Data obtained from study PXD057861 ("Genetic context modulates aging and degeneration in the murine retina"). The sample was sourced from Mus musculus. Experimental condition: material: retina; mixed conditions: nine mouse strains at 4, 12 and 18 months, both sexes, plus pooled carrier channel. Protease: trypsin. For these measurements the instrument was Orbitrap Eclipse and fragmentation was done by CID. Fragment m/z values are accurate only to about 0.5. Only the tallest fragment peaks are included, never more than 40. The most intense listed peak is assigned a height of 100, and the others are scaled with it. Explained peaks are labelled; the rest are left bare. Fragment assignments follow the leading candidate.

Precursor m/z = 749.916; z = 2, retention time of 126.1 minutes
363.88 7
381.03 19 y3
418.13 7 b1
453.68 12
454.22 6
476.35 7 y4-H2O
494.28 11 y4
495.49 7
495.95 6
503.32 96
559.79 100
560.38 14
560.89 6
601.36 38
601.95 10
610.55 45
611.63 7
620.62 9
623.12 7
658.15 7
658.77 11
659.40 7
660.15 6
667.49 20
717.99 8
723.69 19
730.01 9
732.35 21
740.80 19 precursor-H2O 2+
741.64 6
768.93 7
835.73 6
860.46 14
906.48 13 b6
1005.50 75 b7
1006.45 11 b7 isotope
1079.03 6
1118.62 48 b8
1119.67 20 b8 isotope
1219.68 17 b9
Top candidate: (+304.21)-LATNMAVITNF
Conf.: 99%
Chemical formula: C61[13C]7H112N14[15N]2O19S; Protein: Vacuolar protein sorting-associated protein 51 homolog (Vps51, Q3UVL4); Protein's organism: Mus musculus; Observed mass: 1497.817 Da; Peptide ends: one end was not made by the enzyme; Stretches of unproven order: A2-A6, N10-F11